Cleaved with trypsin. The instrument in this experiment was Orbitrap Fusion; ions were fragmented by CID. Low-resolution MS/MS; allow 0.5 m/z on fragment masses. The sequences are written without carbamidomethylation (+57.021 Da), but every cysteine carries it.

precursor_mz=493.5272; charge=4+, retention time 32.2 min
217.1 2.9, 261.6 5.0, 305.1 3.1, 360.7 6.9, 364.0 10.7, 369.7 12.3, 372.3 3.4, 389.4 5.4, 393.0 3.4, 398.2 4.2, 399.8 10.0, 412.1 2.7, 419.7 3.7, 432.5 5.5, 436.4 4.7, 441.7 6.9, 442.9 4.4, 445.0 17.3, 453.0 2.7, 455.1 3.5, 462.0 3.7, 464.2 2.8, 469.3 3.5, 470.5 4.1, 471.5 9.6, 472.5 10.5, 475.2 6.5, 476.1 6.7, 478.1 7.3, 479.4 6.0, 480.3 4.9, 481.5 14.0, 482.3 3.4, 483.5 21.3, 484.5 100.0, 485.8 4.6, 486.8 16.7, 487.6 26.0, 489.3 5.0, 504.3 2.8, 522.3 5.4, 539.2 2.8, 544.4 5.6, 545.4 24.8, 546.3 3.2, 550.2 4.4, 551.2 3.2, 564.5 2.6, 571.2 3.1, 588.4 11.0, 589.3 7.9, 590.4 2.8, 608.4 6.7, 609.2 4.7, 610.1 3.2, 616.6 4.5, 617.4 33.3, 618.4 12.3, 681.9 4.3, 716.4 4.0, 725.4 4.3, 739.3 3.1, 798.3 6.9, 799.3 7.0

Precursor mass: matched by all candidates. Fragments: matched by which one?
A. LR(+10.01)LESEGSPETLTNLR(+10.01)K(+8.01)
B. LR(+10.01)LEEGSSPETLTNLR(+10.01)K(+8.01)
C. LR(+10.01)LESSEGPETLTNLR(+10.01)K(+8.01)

(A)

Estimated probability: 99%
Assignments:
mz,ion
617.4,y11^2
545.4,y9^2
481.5,b9-H2O^2
369.7,b6^2
364.0,y9^3
522.3,b4